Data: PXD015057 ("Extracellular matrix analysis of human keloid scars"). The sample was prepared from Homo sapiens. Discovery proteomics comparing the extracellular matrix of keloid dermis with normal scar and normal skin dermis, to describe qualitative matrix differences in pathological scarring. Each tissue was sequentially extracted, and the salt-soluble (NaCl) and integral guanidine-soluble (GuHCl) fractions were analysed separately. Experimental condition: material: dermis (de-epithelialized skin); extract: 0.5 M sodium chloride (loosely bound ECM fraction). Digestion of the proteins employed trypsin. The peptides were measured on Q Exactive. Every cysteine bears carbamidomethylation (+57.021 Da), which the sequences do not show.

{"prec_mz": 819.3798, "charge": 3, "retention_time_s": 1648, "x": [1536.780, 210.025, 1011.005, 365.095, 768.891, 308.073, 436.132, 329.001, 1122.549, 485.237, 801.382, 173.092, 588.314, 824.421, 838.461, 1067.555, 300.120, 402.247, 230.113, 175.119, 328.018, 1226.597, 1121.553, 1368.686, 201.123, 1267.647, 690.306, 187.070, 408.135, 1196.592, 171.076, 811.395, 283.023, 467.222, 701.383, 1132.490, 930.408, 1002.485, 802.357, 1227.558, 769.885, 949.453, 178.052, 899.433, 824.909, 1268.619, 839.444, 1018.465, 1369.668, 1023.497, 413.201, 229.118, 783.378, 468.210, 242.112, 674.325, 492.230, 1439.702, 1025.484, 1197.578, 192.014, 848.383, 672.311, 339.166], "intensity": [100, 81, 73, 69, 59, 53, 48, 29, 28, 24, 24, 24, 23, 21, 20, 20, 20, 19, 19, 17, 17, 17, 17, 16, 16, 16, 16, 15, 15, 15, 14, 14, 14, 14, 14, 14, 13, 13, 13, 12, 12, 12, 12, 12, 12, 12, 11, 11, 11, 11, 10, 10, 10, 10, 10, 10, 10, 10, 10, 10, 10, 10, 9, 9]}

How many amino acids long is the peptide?
Residues: 23.

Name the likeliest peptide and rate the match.
M[Oxidation]CGAPSATQPATAETQHIADQVR [very strong, 99%]

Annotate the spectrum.
175.119 y1; 402.247 y3; 588.314 y5; 701.383 y6; 838.461 y7; 1067.555 y9; 1196.592 y10; 1267.647 y11; 1368.686 y12; 1439.702 y13; 1536.780 y14; 768.891 y14(2+); 1011.005 y19(2+); 308.073 b2; 365.095 b3; 436.132 b4; 824.421 y15-NH3(2+); 1002.485 y19-NH3(2+); 1132.490 b22-H2O(2+); 408.135 a4; 173.092 internal AT; 187.070 internal AD; 230.113 internal TQ; 485.237 internal PSATQ